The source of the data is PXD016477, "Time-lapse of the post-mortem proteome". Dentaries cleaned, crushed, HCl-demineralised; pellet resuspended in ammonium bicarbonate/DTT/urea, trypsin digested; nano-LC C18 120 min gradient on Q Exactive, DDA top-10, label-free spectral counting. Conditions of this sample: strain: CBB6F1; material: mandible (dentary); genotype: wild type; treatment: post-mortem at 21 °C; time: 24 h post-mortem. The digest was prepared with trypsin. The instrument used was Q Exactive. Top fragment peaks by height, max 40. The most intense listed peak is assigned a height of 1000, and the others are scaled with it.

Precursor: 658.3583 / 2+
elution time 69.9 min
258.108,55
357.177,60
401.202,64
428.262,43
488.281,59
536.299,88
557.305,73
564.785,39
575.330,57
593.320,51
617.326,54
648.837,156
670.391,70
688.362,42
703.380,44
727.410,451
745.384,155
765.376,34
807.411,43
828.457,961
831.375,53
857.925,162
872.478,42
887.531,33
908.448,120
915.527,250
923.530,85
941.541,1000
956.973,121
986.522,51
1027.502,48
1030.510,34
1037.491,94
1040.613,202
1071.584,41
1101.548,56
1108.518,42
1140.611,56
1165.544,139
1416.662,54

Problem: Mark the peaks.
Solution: 401.202: y4 | 557.305: y5 +R | 670.391: y6 +L | 727.410: y7 +G | 828.457: y8 +T | 941.541: y9 +L | 1040.613: y10 +V | 915.527: b9 | 923.530: y9-H2O | 258.108: b3-H2O | 357.177: b4-H2O | 887.531: a9 | 428.262: internal TGLR

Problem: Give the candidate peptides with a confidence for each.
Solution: SSTVLTGLRPGVE 0.90